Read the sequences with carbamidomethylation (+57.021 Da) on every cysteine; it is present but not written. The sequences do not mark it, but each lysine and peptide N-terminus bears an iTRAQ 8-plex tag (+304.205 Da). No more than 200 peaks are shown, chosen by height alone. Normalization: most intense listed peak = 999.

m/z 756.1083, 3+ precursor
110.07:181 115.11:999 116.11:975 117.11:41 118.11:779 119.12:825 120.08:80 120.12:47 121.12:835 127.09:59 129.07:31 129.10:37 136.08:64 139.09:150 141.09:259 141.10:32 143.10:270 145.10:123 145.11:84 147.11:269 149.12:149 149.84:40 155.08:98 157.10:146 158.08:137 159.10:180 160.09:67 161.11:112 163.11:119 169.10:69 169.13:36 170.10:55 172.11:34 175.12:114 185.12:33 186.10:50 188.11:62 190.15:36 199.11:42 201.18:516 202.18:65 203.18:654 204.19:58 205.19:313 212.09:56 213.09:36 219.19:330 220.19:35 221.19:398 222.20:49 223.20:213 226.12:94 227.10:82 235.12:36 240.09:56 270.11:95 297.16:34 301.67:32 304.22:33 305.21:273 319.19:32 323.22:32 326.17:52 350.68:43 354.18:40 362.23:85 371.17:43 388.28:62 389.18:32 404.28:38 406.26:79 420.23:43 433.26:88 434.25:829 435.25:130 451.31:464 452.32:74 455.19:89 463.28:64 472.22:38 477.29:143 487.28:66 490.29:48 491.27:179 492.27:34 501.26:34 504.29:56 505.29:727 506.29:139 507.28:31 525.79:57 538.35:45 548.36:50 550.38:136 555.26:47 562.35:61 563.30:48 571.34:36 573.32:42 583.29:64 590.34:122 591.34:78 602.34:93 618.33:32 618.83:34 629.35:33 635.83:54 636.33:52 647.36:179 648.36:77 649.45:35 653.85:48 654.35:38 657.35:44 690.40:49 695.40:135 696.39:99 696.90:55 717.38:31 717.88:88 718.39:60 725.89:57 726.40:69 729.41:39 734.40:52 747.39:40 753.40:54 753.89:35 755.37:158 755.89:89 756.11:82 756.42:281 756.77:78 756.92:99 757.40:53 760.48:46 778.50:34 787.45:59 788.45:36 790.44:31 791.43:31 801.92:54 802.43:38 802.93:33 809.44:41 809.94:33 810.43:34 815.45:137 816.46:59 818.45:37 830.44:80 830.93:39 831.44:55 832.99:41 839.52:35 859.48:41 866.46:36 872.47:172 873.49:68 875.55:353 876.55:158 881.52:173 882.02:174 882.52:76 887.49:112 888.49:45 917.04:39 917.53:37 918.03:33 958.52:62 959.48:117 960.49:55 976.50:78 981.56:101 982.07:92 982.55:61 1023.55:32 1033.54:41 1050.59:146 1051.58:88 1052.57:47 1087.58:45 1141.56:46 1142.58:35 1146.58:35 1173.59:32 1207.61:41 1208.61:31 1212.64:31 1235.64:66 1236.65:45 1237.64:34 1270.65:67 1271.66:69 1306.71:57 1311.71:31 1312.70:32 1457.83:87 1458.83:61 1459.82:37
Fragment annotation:
451.31  y1
550.38  y2
649.45  y3
778.50  y4
875.55  y5
832.99  y9^2
881.52  y10^2
917.04  y11^2
434.25  b1
505.29  b2
602.34  b3
830.44  b5
959.48  b6
696.39  b7^2
809.44  b9^2
760.48  y4-18
487.28  b2-18
406.26  a1
477.29  a2
802.43  a5
756.11  prec^3
455.19  int(PPME)
887.49  int(PPMEK)
115.11  tag reporter
116.11  tag reporter
117.11  tag reporter
118.11  tag reporter
119.12  tag reporter
120.12  tag reporter
121.12  tag reporter
435.25  b1 iso1
452.32  y1 iso1
506.29  b2 iso1
696.90  b7^2 iso1
809.94  b9^2 iso1
810.43  b9^2 iso2
831.44  b5 iso1
876.55  y5 iso1
882.02  y10^2 iso1
882.52  y10^2 iso2
960.49  b6 iso1
Best hit: EAPPMEKPEVVK (99%)
Mods: only the fixed ones
Calculated mass: 2265.3171 Da
Mass error: -6.2 ppm
Backbone bonds with an ion: 10 of 11
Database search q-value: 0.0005

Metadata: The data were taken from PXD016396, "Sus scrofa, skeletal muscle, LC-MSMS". Species sampled: Sus scrofa domesticus. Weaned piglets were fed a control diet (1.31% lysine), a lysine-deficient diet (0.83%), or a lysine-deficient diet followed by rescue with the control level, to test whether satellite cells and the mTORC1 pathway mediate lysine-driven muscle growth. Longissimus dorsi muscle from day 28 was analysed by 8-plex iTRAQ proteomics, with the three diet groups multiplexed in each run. Conditions of this sample: run type: fraction series; strain: Duroc x Landrace x Large White crossbred; material: longissimus dorsi skeletal muscle; multiplexed diets: control (1.31% lysine), lysine deficiency (0.83% lysine), lysine rescue, pooled reference; fraction: 10. Peptides were produced with trypsin as the protease. Measured on Orbitrap Fusion (HCD).